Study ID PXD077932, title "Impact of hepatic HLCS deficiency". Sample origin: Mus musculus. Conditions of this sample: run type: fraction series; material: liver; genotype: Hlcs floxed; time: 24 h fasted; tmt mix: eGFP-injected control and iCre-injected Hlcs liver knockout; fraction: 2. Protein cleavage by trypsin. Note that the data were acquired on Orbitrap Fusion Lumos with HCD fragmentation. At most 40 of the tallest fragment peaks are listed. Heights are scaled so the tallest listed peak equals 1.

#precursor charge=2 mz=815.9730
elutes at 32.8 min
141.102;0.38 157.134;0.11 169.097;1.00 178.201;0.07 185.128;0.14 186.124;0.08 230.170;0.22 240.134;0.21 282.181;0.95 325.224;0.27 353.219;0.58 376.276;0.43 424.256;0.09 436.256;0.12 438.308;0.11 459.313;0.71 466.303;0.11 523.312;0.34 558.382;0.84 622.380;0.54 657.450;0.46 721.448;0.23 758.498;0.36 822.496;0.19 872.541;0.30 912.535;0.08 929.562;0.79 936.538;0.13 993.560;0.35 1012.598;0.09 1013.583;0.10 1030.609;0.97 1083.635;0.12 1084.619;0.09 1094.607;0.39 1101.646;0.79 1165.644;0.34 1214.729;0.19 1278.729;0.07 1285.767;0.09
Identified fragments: 376.276 -> y1 +K(+229.16), 523.312 -> y2 +M(+15.99), 622.380 -> y3 +V, 721.448 -> y4 +V, 822.496 -> y5 +T, 936.538 -> y6 +N, 993.560 -> y7 +G, 1094.607 -> y8 +T, 1165.644 -> y9 +A, 1278.729 -> y10 +L, 185.128 -> b2 +LA, 282.181 -> b3 +P, 353.219 -> b4 +A, 466.303 -> b5 +L, 459.313 -> y2-64, 558.382 -> y3-64, 657.450 -> y4-64, 758.498 -> y5-64, 872.541 -> y6-64, 929.562 -> y7-64, 1030.609 -> y8-64, 1101.646 -> y9-64, 1214.729 -> y10-64, 1285.767 -> y11-64, 157.134 -> a2, 325.224 -> a4, 438.308 -> a5, 240.134 -> internal-APA, 230.170 -> whole tag
Ranked matches: {"LAPALATGNTVVM(+15.99)K(+229.16)": "high, 99%"}
PTMs: oxidation on M13 and a TMT 6/10/11-plex tag on K14
Error: -0.7 ppm
Share of listed intensity explained: 84%
Observed mass: 1629.931 Da
Order not shown by the fragments: L1-A2